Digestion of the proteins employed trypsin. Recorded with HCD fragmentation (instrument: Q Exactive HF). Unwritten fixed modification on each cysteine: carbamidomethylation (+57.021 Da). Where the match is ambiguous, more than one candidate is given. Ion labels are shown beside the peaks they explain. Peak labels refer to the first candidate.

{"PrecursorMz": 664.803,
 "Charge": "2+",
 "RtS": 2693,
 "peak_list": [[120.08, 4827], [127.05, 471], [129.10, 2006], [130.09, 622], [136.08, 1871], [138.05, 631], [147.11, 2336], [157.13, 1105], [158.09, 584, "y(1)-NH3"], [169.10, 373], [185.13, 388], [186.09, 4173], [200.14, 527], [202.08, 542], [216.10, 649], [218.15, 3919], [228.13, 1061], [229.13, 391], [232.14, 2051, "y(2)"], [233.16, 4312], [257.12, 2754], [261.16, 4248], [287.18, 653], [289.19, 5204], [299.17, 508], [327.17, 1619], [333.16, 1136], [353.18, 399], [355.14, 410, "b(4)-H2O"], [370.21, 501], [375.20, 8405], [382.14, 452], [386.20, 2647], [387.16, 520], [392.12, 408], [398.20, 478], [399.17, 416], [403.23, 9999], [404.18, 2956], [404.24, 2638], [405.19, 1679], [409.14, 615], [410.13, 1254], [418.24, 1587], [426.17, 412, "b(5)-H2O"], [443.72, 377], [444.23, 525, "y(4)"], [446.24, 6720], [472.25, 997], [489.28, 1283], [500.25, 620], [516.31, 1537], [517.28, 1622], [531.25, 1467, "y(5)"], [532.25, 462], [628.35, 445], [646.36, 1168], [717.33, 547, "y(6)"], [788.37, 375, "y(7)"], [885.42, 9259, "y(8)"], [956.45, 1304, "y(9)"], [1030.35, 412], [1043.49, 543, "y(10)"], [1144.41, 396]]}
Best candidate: GNNSAPAWSPDGR - 99%
Modified residues: none | Elemental formula: C55H81N19O20 | Explained intensity: 15% | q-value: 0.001 | Precursor neutral mass: 1327.591 Da